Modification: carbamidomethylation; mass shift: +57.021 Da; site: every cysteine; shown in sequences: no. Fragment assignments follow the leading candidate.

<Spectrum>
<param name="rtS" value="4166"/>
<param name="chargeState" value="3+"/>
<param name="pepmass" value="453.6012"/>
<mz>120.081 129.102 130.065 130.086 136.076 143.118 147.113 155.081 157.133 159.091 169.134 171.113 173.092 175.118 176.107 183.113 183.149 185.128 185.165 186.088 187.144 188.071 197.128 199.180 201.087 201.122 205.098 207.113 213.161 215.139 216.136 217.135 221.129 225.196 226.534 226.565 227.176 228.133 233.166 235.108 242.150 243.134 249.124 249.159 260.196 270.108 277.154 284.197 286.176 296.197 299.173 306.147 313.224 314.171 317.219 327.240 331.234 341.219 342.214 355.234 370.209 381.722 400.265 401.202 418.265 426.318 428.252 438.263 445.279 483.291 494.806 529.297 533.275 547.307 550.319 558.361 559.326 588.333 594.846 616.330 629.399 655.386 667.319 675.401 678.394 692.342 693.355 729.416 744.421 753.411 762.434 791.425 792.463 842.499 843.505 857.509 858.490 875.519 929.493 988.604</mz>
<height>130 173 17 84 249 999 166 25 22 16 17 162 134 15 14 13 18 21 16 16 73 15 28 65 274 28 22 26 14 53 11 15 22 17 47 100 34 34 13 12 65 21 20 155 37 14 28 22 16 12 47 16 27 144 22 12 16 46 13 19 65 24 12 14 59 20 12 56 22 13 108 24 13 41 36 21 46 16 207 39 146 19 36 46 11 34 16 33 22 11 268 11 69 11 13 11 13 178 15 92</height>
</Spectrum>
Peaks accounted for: [(147.11, "y1 +K"), (260.20, "y2 +I"), (317.22, "y3 +G"), (418.27, "y4 +T"), (547.31, "y5 +E"), (675.40, "y6 +K"), (762.43, "y7 +S"), (381.72, "y7++"), (875.52, "y8 +L"), (438.26, "y8++"), (988.60, "y9 +L"), (494.81, "y9++"), (559.33, "y10++ +E"), (594.85, "y11++ +A"), (171.11, "b2 +GI"), (242.15, "b3 +A"), (129.10, "y1-H2O"), (130.09, "y1-NH3"), (201.12, "y4-NH3++"), (529.30, "y5-H2O"), (744.42, "y7-H2O"), (857.51, "y8-H2O"), (858.49, "y8-NH3"), (550.32, "y10-H2O++"), (143.12, "a2"), (157.13, "int(IA-CO)"), (173.09, "int(AE-CO)"), (185.13, "int(IA)"), (199.18, "int(LL-CO)"), (201.09, "int(AE)"), (215.14, "int(EL-CO)"), (216.14, "int(SK)"), (227.18, "int(LL)"), (243.13, "int(EL)"), (314.17, "int(IAE)"), (401.20, "int(ETGI)")]
Matches: {"GIAELLSKETGIK": "confident"}
Modifications: none | Cleavages seen: 11 of 12 | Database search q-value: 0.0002 | Protein: Cell shape-determining protein MreB (mreB, H9U9P1)

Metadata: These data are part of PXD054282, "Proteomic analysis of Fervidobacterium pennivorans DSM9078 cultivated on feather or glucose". The sample originates from Fervidobacterium pennivorans DSM 9078. The sample: strain: DSM 9078; genome: CP003260. The sample was digested using trypsin. Measurements were performed with Orbitrap Exploris 480 as the instrument.